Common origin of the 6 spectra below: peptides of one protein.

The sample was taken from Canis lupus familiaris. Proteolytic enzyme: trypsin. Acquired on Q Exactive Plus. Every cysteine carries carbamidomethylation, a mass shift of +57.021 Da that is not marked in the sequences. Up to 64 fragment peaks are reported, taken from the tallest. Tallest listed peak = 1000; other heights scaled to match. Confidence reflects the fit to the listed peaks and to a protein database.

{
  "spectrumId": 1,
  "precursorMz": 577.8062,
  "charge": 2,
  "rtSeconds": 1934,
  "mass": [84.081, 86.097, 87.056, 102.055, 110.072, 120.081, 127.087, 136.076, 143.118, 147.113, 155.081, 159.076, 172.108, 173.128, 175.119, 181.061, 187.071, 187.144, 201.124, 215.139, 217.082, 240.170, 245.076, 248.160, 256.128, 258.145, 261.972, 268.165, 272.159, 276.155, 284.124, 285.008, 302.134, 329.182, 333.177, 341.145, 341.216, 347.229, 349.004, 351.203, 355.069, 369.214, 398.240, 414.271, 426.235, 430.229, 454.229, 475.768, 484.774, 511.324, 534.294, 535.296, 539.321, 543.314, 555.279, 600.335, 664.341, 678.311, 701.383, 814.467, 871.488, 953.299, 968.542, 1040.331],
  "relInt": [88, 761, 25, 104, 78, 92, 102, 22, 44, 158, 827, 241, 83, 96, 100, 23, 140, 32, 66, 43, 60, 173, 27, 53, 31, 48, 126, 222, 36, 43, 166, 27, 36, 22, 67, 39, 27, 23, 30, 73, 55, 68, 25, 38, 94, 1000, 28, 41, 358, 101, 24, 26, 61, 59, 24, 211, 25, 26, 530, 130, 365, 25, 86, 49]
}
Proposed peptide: GEPGITGLPGEK, 99%
Labelled peaks: {"imm. K-NH3": 84.081, "imm. L/I": 86.097, "imm. E": 102.055, "internal PG-CO": 127.087, "y1": 147.113, "internal PG": 155.081, "a2": 159.076, "b2": 187.071, "internal IT-CO": 187.144, "internal IT": 215.139, "a3": 256.128, "y2-H2O": 258.145, "internal PGI": 268.165, "internal GIT": 272.159, "y2": 276.155, "b3": 284.124, "internal GITG": 329.182, "y3": 333.177, "b4": 341.145, "internal PGIT": 369.214, "a5": 426.235, "y4": 430.229, "b5": 454.229, "y10-H2O++": 475.768, "y10++": 484.774, "internal PGITGL": 539.321, "y5": 543.314, "b6": 555.279, "y6": 600.335, "y7": 701.383, "y8": 814.467, "y9": 871.488, "y10": 968.542}

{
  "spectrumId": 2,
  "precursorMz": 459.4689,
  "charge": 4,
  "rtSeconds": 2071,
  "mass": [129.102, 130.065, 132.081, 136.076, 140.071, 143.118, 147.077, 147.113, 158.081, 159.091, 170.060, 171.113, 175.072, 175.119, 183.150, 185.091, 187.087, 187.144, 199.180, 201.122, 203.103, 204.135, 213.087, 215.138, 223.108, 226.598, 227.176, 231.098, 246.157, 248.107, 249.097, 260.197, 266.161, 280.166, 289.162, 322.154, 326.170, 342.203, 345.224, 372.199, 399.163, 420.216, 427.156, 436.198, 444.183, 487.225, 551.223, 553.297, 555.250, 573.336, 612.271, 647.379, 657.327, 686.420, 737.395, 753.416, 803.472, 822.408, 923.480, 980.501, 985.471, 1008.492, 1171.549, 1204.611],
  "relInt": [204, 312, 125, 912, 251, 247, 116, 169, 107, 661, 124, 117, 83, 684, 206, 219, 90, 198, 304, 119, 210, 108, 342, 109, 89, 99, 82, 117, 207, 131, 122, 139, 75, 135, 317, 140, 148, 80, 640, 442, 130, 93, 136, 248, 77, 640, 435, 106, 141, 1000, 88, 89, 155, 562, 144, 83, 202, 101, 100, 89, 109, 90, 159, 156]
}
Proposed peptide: SSDHKPIWYGLDM(+15.99)NR, 99%
Labelled peaks: {"imm. Y": 136.076, "a2": 147.077, "imm. W": 159.091, "b2": 175.072, "y1": 175.119, "y2": 289.162, "y3-CH4SO": 372.199, "a4": 399.163, "b4": 427.156, "y3": 436.198, "y4-CH4SO": 487.225, "y4": 551.223, "b5": 555.250, "y6-CH4SO": 657.327, "b10": 1171.549}

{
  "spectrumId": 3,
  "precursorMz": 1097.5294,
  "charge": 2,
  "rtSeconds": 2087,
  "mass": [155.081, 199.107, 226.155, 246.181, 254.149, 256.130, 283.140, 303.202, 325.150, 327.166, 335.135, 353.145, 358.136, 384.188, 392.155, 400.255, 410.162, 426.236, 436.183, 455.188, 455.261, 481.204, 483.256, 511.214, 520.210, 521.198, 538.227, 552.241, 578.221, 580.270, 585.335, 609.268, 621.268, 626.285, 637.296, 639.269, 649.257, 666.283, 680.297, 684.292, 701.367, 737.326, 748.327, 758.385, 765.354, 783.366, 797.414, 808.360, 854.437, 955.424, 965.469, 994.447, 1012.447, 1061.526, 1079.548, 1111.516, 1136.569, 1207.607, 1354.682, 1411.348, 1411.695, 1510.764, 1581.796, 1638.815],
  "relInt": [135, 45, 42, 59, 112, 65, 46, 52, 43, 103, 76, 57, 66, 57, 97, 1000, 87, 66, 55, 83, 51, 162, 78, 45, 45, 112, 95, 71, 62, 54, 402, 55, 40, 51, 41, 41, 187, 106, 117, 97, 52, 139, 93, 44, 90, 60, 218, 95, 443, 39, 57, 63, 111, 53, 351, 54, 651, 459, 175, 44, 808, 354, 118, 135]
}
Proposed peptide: GENGPTGAVGFAGPQGPDGQPGVK, 99%
Labelled peaks: {"internal GP": 155.081, "internal PT": 199.107, "y2": 246.181, "internal PGV": 254.149, "internal GPT": 256.130, "internal GPQ": 283.140, "y3": 303.202, "internal PTGA": 327.166, "b4": 358.136, "y4": 400.255, "internal PTGAV": 426.236, "b5": 455.188, "internal PTGAVG": 483.256, "b6-H2O": 538.227, "internal PQGPDG": 552.241, "y6": 585.335, "b8-H2O": 666.283, "b8": 684.292, "b9-H2O": 765.354, "b9": 783.366, "y8": 797.414, "y9": 854.437, "y10-NH3": 965.469, "y11": 1079.548, "y12": 1136.569, "y13": 1207.607, "y14": 1354.682, "y15": 1411.695, "y16": 1510.764, "y17": 1581.796, "y18": 1638.815}

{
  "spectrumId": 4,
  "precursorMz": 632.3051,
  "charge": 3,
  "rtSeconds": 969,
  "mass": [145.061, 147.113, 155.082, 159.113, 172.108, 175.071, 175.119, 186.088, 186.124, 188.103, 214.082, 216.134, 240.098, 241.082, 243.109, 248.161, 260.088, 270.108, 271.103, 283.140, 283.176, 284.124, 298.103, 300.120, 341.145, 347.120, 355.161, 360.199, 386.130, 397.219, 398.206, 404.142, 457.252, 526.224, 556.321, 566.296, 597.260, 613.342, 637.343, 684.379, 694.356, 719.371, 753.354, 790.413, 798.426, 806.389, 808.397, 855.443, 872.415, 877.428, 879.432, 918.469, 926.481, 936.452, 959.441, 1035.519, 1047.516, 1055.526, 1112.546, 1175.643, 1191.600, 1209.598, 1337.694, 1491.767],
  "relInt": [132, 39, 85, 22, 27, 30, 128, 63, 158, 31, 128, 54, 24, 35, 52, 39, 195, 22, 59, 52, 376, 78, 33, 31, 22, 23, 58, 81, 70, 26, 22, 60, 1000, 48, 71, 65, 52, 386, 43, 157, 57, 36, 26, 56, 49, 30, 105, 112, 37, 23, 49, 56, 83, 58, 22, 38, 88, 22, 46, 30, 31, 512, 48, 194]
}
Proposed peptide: GSSGDPGKPGEAGNAGVPGQR, 99%
Labelled peaks: {"b2": 145.061, "internal PG": 155.082, "internal SS": 175.071, "y1": 175.119, "internal NA": 186.088, "internal GK": 186.124, "b3-H2O": 214.082, "internal AGN": 243.109, "internal SGD": 260.088, "internal GDP": 270.108, "b4-H2O": 271.103, "internal PGQ": 283.140, "internal PGK": 283.176, "internal PGE": 284.124, "internal SSGD": 347.120, "internal PGEA": 355.161, "y3": 360.199, "b5-H2O": 386.130, "internal DPGK": 398.206, "b5": 404.142, "y4": 457.252, "internal PGEAGN": 526.224, "y5": 556.321, "internal PGKPGE": 566.296, "b14-H2O++": 597.260, "y6": 613.342, "y7": 684.379, "y8": 798.426, "y9": 855.443, "y10": 926.481, "y11": 1055.526, "y12": 1112.546, "y13": 1209.598, "y14": 1337.694, "y16": 1491.767}

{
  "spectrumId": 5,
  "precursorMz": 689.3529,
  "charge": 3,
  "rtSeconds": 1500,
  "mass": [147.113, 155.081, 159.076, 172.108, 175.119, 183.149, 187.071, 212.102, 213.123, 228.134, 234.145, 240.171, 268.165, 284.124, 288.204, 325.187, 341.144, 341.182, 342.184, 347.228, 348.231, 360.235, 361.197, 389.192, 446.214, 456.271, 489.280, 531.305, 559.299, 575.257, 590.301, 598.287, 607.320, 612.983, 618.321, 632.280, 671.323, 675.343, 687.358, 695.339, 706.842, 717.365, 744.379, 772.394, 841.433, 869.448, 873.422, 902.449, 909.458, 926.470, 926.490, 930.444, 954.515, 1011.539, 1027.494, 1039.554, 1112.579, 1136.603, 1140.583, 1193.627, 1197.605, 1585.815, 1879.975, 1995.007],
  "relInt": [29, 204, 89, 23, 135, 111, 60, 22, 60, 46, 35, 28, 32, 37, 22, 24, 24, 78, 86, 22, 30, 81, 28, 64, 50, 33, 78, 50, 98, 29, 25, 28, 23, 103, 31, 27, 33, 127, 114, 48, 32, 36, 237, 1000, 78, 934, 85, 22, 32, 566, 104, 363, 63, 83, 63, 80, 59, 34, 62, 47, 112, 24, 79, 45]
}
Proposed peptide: GEPGPHGIQGPIGPPGEEGKR, 99%
Labelled peaks: {"internal PG": 155.081, "a2": 159.076, "y3-NH3++": 172.108, "y1": 175.119, "b2": 187.071, "internal GPI": 268.165, "b3": 284.124, "internal GPIG": 325.187, "b4": 341.144, "y3": 360.235, "internal PGPH": 389.192, "internal PGPHG": 446.214, "y4": 489.280, "internal PGPHGI": 559.299, "b6": 575.257, "b13-H2O++": 590.301, "internal PGEEGK": 598.287, "y5": 618.321, "b7": 632.280, "y6": 675.343, "b15-H2O++": 687.358, "y7": 772.394, "y8": 869.448, "b9": 873.422, "a10": 902.449, "y9": 926.470, "b10": 930.444, "b11": 1027.494, "y10": 1039.554, "a12": 1112.579, "y11": 1136.603, "b12": 1140.583, "y12": 1193.627, "b13": 1197.605, "y19": 1879.975}

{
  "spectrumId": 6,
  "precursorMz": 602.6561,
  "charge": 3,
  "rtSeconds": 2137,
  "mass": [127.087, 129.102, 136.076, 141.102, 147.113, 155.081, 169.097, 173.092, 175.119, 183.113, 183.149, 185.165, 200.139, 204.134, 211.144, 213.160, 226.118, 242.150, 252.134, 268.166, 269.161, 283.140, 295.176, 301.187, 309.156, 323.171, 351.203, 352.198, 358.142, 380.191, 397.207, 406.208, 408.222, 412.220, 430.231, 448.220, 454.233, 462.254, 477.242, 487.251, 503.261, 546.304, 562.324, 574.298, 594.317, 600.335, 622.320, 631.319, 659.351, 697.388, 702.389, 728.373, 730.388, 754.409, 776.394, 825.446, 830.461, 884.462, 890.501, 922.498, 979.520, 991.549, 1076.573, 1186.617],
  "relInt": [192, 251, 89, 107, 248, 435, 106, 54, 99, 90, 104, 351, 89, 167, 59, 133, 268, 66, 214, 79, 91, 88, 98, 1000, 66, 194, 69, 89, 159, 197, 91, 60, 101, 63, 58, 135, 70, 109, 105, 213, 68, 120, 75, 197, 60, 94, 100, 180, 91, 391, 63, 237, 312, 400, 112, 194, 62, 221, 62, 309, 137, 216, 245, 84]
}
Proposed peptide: VGPPGPPGAPGPAGPLGEPGK, 99%
Labelled peaks: {"internal GP-CO": 127.087, "a2": 129.102, "internal AP-CO": 141.102, "y1": 147.113, "internal GP": 155.081, "internal AP": 169.097, "internal PL-CO": 183.149, "y2": 204.134, "internal PL": 211.144, "internal PGA": 226.118, "internal GPP": 252.134, "internal GPL": 268.166, "internal GAPG": 283.140, "y3": 301.187, "internal GPPG": 309.156, "internal PPGA": 323.171, "b4": 351.203, "internal PGAPG": 380.191, "internal PLGE": 397.207, "internal PGPPG": 406.208, "b5": 408.222, "y4-H2O": 412.220, "y4": 430.231, "internal PGPPGA": 477.242, "y5": 487.251, "internal PPGPPG": 503.261, "y6": 600.335, "b8": 659.351, "y7": 697.388, "a9": 702.389, "b9": 730.388, "y8": 754.409, "y9": 825.446, "b11": 884.462, "y10": 922.498, "y11": 979.520, "y12": 1076.573, "y14-H2O": 1186.617}

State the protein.
Collagen type V alpha 2 chain (COL5A2, A0A8C0N620).

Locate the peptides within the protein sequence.
GEPGPHGIQGPIGPPGEEGKR (483-503), GSSGDPGKPGEAGNAGVPGQR (621-641), GEPGITGLPGEK (720-731), GENGPTGAVGFAGPQGPDGQPGVK (837-860), VGPPGPPGAPGPAGPLGEPGK (917-937), SSDHKPIWYGLDMNR (1354-1368).

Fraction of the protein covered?
A total of 114 of 1499 residues (8%).